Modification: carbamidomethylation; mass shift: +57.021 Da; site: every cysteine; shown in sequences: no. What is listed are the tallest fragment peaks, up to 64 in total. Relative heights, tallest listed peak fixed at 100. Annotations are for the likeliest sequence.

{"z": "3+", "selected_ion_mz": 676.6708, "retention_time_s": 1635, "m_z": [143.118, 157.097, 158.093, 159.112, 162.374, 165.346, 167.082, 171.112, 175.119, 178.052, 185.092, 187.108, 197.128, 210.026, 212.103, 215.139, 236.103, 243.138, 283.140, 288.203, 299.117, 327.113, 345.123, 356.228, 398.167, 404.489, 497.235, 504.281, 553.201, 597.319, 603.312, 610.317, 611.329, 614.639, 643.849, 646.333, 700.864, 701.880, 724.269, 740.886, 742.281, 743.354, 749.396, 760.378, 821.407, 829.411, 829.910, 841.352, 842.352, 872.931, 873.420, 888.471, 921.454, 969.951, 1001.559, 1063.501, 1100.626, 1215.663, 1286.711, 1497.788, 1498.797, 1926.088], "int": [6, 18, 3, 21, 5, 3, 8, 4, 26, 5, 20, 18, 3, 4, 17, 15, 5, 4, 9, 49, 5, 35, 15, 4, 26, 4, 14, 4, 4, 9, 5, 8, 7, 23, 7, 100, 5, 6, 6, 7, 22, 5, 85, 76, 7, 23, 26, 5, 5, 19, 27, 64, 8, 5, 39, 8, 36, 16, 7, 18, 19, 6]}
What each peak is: int. SP-CO = 157.097, y1-NH3+ = 158.093, a2+ = 159.112, int. SP-H2O = 167.082, y1+ = 175.119, int. SP = 185.092, b2+ = 187.108, int. TL-H2O = 197.128, int. PN = 212.103, int. TL = 215.139, int. PNA = 283.140, y2+ = 288.203, int. PSC-H2O = 327.113, int. PSC = 345.123, int. IKN = 356.228, int. PNAD = 398.167, int. PNADV = 497.235, int. PNADVI = 610.317, y16+++ = 614.639, y11++ = 643.849, y5+ = 646.333, y12++ = 700.864, y13-NH3++ = 740.886, y6-NH3+ = 743.354, y13++ = 749.396, y6+ = 760.378, y14++ = 829.411, y14++ isotope = 829.910, y15++ = 872.931, y7+ = 888.471, y16++ = 921.454, y8+ = 1001.559, y9+ = 1100.626, y10+ = 1215.663, y13+ = 1497.788, y13+ isotope = 1498.797
Possible identities:
1. VSPSCPNADVIKNPCTLR (prob. 99%)
Calculated mass: 2026.9928 Da | Error: -1.1 ppm | Share of listed intensity explained: 83% | Bonds covered: 14 of 17 | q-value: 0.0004

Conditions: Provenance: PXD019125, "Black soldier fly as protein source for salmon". Origin (species): Salmo salar. Experimental condition: material: skin mucus; time: 7 weeks of feeding. The digestion used trypsin. Acquisition details: instrument Q Exactive, fragmentation HCD.